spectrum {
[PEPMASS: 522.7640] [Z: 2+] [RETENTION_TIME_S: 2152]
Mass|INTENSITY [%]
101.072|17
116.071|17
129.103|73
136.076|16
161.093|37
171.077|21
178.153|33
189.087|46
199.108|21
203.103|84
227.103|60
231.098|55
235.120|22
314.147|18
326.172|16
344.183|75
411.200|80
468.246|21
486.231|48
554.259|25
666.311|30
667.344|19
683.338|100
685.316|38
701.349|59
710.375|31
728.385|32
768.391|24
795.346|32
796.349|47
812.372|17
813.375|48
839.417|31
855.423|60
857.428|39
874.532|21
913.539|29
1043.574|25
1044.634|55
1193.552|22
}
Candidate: EEKVSQPEV
Reliability: 0.55
Observed mass: 1043.513 Da
Peak annotations: 101.072 Q immonium | 231.098 a2 | 235.120 b4-NH3++ | 326.172 y3-H2O | 344.183 y3 | 468.246 b4-H2O | 683.338 b6-H2O | 701.349 b6

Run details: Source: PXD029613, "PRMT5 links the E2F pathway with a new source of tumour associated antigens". The sample comes from Homo sapiens. The experiment did not involve protease digestion of the sample. Data were collected on Orbitrap Fusion Lumos.